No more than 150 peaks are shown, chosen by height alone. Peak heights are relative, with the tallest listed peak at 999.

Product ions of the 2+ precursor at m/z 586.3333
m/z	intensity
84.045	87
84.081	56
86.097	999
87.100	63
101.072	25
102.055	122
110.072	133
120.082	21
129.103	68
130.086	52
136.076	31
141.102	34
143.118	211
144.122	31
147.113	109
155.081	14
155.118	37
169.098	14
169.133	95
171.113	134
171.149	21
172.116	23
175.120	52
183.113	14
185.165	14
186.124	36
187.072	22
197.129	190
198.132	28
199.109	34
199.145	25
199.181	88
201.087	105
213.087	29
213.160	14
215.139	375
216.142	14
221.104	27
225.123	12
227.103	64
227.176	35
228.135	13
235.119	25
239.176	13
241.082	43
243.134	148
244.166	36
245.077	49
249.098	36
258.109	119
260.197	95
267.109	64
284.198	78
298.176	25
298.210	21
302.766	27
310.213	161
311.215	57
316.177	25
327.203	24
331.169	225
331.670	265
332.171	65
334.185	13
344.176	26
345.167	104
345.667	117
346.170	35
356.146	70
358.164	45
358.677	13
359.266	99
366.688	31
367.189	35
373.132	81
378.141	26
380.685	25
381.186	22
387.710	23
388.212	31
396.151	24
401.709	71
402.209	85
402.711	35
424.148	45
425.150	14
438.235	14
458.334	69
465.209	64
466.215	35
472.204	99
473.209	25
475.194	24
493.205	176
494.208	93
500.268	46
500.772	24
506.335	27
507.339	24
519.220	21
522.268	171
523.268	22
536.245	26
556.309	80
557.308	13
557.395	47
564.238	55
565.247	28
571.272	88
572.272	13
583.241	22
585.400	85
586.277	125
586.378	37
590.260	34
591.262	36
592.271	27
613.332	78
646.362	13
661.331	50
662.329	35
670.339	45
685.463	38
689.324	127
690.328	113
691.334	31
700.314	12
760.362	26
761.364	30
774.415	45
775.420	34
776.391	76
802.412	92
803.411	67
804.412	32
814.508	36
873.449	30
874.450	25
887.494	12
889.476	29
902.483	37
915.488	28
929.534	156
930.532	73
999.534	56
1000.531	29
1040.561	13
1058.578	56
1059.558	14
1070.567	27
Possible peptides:
#1 LEDEQVVVLK [confident, 99%]
Elemental formula: C52H90N12O18 | Monoisotopic mass: 1170.6496 Da | Precursor error: +2.1 ppm | Matched intensity: 31% | Bonds covered: 8 of 9 | Measured neutral mass: 1170.652 Da
Fragment matches:
- immonium L/I, 86.097
- a2, 215.139
- y8, 929.534
- b2, 243.134
- immonium E, 102.055
- y1, 147.113
- y3, 359.266
- int DEQV, 472.204
- y2, 260.197
- immonium E-18, 84.045
- y8 M+1, 930.532
- y4, 458.334
- y1-18, 129.103
- immonium L/I M+1, 87.100
- immonium K-17, 84.081
- y9, 1058.578
- y1-17, 130.086
- b3, 358.164
- y6, 685.463
- y7, 814.508
- immonium Q, 101.072
- int DEQV M+1, 473.209
- int QVV, 327.203
- a2 M+1, 216.142
- y9-18, 1040.561
- b2-18, 225.123

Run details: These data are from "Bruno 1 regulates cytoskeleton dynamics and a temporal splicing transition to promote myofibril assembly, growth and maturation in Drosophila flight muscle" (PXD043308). The analysed material came from Drosophila melanogaster. The sample: material: flight muscle. Digestion of the proteins employed trypsin. Spectra were acquired by HCD fragmentation; the instrument was Q Exactive HF.